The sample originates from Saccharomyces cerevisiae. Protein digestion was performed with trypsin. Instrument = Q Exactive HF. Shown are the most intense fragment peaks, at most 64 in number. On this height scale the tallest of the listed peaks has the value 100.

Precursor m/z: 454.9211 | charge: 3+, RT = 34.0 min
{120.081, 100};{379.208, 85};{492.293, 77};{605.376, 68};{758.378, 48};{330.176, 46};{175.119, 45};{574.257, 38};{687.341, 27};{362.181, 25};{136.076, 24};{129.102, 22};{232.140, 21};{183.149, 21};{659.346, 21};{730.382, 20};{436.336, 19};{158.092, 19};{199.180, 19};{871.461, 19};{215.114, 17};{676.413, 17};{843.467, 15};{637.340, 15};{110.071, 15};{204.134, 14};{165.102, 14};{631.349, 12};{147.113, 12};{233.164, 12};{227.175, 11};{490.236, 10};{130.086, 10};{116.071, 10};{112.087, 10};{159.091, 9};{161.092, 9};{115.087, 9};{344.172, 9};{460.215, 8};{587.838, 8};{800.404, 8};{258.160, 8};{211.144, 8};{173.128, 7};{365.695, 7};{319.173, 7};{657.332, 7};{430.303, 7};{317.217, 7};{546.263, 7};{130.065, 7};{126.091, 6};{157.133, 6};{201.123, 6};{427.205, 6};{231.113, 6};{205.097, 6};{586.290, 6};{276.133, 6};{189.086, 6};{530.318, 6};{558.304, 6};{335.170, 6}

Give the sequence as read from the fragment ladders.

The neutral mass calculated from the precursor m/z 454.9211 and charge 3+ is 1361.741 Da.

The y ladder begins at 19.018 (water plus a proton) and is read from the C-terminus:
y1 175.119: +156.101 = R
y2 232.140: +57.021 = G
y3 379.208: +147.068 = F
y4 492.293: +113.085 = L/I
y5 605.376: +113.083 = L/I
y6 676.413: +71.037 = A
From the last y ion to the whole peptide (MH+): 686.34 = an unassigned stretch

b ladder (N-terminus first), start = proton (1.007):
b2 189.086: +188.079 = tentatively G + M, or S + T, order unknown
b4 460.215: +271.129 = tentatively D + R, order unknown
b5 574.257: +114.042 = N
b6 687.341: +113.084 = L/I
b7 758.378: +71.037 = A
b8 871.461: +113.083 = L/I

Sequence with mass gaps: <gap 188.079><gap 271.129>NLALLFGR. Each L may be isoleucine.

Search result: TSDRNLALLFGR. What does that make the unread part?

TS weighs 188.080, for the gap of 188.079.
DR weighs 271.128, for the gap of 271.129.
Whole peptide: calculated 1361.742 Da, measured 1361.741.

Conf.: secure
Assignments: 120.081 is imm(F), 379.208 is y3, 492.293 is y4, 605.376 is y5, 758.378 is b7, 175.119 is y1, 574.257 is b5, 687.341 is b6, 362.181 is y3-NH3, 232.140 is y2, 659.346 is a6, 730.382 is a7, 158.092 is y1-NH3, 199.180 is internal LL-CO, 871.461 is b8, 215.114 is y2-NH3, 676.413 is y6, 843.467 is a8, 631.349 is y11++, 227.175 is internal LL, 112.087 is imm(R-NH3), 161.092 is a2, 344.172 is b6++, 460.215 is b4, 587.838 is y10++, 546.263 is a5, 205.097 is internal FG, 189.086 is b2, 335.170 is b6-H2O++